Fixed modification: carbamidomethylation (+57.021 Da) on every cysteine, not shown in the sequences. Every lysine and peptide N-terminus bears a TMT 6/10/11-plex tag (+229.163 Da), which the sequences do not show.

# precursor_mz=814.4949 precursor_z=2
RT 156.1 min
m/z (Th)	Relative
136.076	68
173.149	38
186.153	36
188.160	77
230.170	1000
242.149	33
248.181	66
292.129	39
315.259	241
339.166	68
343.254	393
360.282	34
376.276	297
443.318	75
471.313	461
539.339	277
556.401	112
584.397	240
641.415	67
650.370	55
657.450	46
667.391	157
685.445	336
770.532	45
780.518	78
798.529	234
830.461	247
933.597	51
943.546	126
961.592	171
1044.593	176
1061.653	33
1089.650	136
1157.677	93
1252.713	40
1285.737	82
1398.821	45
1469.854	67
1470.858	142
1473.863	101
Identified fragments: 136.08: imm. Y; 230.17: whole tag; 242.15: internal-QL; 292.13: internal-YQ; 315.26: a1; 343.25: b1; 376.28: y1; 443.32: a2; 471.31: b2; 539.34: y2; 556.40: a3; 584.40: b3; 650.37: y3-NH3; 657.45: a4; 667.39: y3; 685.45: b4; 770.53: a5; 780.52: b5-H2O; 798.53: b5; 830.46: y4; 933.60: a6; 943.55: y5; 961.59: b6; 1044.59: y6; 1061.65: a7; 1089.65: b7; 1157.68: y7; 1252.71: b8; 1285.74: y8
Possible sequences:
1. LQLTLYQYK [very high]
Modified residues: only the fixed ones
Calculated mass: 1626.9751 Da
Share of listed intensity explained: 88%
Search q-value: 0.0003
Protein match: Prostaglandin E synthase 2 (PTGES2, Q9H7Z7)
Location: 100-108
Protein's organism: Homo sapiens
Observed mass: 1626.975 Da
Order not fixed by the main ion series: none

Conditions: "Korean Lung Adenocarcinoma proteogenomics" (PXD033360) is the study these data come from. Sample from Homo sapiens. Recorded for this sample: material: lung tissue; clinical group: never-smoker lung adenocarcinoma without EGFR or ALK alteration; extract: tryptic peptides, high-pH reversed-phase fraction, global proteome; fraction: 5. The protein sample was treated with trypsin for digestion. Which instrument and fragmentation? Q Exactive and HCD.